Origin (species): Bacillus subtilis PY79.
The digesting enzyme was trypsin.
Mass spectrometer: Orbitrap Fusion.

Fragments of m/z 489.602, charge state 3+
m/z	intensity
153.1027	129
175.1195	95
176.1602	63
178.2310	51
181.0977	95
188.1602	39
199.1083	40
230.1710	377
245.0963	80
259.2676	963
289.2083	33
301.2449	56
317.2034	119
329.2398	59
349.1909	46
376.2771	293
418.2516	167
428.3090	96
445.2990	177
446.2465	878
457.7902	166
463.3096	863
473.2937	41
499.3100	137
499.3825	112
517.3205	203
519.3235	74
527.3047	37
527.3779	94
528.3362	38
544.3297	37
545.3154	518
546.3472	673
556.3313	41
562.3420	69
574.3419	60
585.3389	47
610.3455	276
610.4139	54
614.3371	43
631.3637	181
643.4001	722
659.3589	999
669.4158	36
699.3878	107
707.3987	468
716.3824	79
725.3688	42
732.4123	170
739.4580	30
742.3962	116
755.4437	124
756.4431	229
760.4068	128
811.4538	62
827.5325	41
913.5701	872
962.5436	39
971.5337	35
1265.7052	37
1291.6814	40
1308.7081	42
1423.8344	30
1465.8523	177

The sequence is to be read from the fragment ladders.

The neutral mass is 1465.784 Da for the 3+ precursor at m/z 489.602.

y series, reading in from the C-terminus, initial value water plus a proton (19.018):
y1 376.2771: +357.2593 = K(+229.16)
y2 463.3096: +87.0325 = S
y3 610.3455: +147.0359 = M(+15.99)
y4 707.3987: +97.0532 = P
The gap from the last y ion to the whole peptide (MH+) is 759.39, which corresponds to an open gap

b fragments, read from the N-terminus, starting with one proton (1.007):
b1 317.2034: +316.1961 = S with the terminal +229.16
b2 446.2465: +129.0431 = E
b3 545.3154: +99.0689 = V
b4 659.3589: +114.0435 = N
b5 760.4068: +101.0479 = T

Peptide: [+229.1629]-SEVNTPM[+15.9949]SK[+229.1629] | calculated mass: 1465.785 Da.

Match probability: 99%
Peak labels: 181.0977 internal-TP-H2O, 199.1083 internal-TP, 230.1710 intact tag, 245.0963 internal-PM[+15.9949], 289.2083 a1, 317.2034 b1, 376.2771 y1, 418.2516 a2, 445.2990 y2-H2O, 446.2465 b2, 463.3096 y2, 517.3205 a3, 527.3047 b3-H2O, 545.3154 b3, 546.3472 y3-CH4SO, 610.3455 y3, 631.3637 a4, 643.4001 y4-CH4SO, 659.3589 b4, 707.3987 y4, 732.4123 a5, 742.3962 b5-H2O, 760.4068 b5